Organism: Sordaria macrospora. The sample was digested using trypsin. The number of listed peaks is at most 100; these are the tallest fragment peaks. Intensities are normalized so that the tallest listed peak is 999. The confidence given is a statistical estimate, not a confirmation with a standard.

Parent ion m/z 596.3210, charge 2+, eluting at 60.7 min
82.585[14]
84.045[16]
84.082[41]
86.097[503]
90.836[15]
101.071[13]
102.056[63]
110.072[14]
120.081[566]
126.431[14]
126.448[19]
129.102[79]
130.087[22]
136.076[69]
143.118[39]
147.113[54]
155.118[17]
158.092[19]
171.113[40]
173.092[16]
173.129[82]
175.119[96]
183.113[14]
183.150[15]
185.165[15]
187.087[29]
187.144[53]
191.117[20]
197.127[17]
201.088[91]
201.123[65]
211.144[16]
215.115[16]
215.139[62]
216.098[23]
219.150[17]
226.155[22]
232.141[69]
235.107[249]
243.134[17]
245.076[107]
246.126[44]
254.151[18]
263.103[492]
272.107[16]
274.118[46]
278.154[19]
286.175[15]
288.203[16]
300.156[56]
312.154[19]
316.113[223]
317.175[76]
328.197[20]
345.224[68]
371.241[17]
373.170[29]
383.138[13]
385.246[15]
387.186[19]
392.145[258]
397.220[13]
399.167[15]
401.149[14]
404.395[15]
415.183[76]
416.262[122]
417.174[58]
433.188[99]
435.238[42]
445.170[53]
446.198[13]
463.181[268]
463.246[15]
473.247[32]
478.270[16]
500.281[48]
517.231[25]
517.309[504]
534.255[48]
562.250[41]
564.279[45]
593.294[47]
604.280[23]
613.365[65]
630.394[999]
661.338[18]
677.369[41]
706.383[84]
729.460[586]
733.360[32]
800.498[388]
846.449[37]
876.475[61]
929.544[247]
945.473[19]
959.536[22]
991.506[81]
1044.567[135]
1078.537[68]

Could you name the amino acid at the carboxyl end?
R, arginine.

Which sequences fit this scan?
FDEAVITALGR, almost certain, 99%

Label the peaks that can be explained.
- imm(E-H2O), 84.045
- imm(L/I), 86.097
- imm(E), 102.056
- imm(F), 120.081
- internal AV-CO, 143.118
- y1-NH3, 158.092
- internal AV, 171.113
- internal TA, 173.092
- y1, 175.119
- internal IT-CO, 187.144
- internal IT-H2O, 197.127
- internal EA, 201.088
- y2-NH3, 215.115
- internal IT, 215.139
- y2, 232.141
- a2, 235.107
- internal DE, 245.076
- b2, 263.103
- internal ITA, 286.175
- internal EAV, 300.156
- internal DEA, 316.113
- y3-NH3, 328.197
- y3, 345.224
- internal AVIT, 385.246
- b3, 392.145
- internal DEAV, 415.183
- y4, 416.262
- b4-H2O, 445.170
- b4, 463.181
- y5-NH3, 500.281
- y5, 517.309
- a5, 534.255
- b5, 562.250
- y6-NH3, 613.365
- y6, 630.394
- y7, 729.460
- y8, 800.498
- y9, 929.544
- y10, 1044.567

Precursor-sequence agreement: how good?
Error -1.8 ppm vs. calculated m/z 596.3220.

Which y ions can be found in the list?
y1, y2, y3, y4, y5, y6, y7, y8, y9 and y10.